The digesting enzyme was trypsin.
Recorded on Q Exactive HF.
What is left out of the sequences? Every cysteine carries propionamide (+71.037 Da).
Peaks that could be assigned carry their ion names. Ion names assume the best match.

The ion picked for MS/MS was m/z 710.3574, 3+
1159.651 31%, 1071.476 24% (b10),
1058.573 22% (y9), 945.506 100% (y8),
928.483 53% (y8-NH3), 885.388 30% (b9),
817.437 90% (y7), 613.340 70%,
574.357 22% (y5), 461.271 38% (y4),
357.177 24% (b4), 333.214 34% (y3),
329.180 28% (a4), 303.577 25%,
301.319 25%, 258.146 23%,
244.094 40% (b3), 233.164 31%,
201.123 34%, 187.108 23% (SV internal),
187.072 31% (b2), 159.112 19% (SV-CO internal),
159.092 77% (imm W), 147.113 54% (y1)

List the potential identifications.
GEGLQEGVDWLQDQIQSVK, secure

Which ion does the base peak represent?
The ion at m/z 945.506 is y8, corresponding to the last 8 residues (QDQIQSVK), charge 1+.

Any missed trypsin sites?
Count: 0.

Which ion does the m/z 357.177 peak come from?
m/z 357.177 represents b4, namely the first 4 residues (GEGL), charge 1+.

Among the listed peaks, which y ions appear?
y1, y3, y4, y5, y7, y8 and y9.